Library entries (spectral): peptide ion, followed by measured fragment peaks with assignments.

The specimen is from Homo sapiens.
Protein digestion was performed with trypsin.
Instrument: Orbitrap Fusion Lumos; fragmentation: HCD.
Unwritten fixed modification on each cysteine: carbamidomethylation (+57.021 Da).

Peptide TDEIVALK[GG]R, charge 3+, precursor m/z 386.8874
110.071(13%) / 115.050(9%) / 120.080(21%) / 122.339(6%) / 126.930(6%) /
129.065(16%) / 129.102(33%) / 130.065(13%) / 136.075(9%) / 141.102(13%) /
147.112(11%) / 157.134(9%) / 158.092(10%) y1-NH3 / 159.091(29%) / 170.061(8%) /
175.118(40%) y1 / 178.217(100%) / 185.164(12%) / 189.086(18%) a2 / 197.128(14%) /
201.123(18%) / 215.139(28%) / 217.082(72%) b2 / 245.076(28%) / 253.536(10%) /
346.124(45%) b3 / 358.161(12%) DEI internal / 360.235(16%) / 385.251(10%) / 404.225(16%) /
417.258(29%) y2 / 473.324(12%) / 522.729(9%) / 527.833(11%) / 530.343(39%) y3 /
544.358(23%) / 601.376(68%) y4 / 643.426(12%) / 700.448(33%) y5 / 902.568(11%) /
1129.508(11%)
Estimated confidence: confident, 99%